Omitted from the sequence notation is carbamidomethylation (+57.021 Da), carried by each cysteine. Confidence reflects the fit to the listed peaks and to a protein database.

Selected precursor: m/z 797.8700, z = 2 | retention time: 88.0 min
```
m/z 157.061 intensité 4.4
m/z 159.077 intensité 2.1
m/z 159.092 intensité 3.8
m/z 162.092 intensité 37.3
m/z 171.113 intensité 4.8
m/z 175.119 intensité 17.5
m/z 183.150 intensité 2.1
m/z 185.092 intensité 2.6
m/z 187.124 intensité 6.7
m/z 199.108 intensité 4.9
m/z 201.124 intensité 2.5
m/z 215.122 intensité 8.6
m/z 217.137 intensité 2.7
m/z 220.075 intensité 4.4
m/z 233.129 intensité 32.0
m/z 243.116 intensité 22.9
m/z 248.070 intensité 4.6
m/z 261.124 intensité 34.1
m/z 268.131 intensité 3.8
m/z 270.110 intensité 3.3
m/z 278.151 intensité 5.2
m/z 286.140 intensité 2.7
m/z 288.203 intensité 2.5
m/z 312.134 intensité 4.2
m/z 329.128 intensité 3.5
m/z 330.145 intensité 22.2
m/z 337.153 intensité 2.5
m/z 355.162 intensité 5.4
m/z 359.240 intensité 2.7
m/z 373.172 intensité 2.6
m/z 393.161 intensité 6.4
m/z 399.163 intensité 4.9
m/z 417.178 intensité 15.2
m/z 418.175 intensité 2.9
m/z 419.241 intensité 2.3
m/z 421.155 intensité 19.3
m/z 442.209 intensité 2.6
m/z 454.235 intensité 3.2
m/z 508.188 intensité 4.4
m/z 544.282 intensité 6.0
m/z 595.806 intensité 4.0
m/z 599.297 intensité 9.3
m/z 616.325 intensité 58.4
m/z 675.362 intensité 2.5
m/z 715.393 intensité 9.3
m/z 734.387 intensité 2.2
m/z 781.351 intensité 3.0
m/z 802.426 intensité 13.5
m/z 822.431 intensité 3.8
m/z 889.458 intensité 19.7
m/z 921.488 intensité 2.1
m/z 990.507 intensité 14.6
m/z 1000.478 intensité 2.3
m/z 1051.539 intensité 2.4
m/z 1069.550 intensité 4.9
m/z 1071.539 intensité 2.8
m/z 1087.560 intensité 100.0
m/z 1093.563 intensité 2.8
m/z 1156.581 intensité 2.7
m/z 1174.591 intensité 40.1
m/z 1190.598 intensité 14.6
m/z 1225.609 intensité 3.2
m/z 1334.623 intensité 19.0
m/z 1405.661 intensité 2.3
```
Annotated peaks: 1087.560: y10, 616.325: y5, 1174.591: y11, 162.092: a1, 261.124: b2, 233.129: a2, 243.116: b2-18, 889.458: y8, 421.155: b3, 1334.623: y12, 175.119: y1, 990.507: y9, 802.426: y7, 715.393: y6, 599.297: y5-17, 393.161: a3, 544.282: y10^2, 1069.550: y10-18, 199.108: int PT, 171.113: int PT-28, 248.070: int CS, 508.188: b4, 220.075: int CS-28, 268.131: int SPT-18, 329.128: int PCA, 286.140: int SPT, 359.240: y3, 1156.581: y11-18, 185.092: int SP, 373.172: int SPTS, 288.203: y2, 1405.661: y13
Proposed sequence: (+42.01)-FACSPTSSVPCAIR (probable, 90%)
Chemical formula: C67H107N19O22S2
Calculated mass: 1593.7279 Da
Share of listed intensity explained: 77%
Bonds covered: 12 of 13
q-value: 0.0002

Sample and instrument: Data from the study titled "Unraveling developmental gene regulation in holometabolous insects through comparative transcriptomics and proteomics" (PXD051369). The biological source of the sample is Bombyx mori. enzyme=trypsin. Spectra were acquired by HCD fragmentation; the instrument was Orbitrap Exploris 480.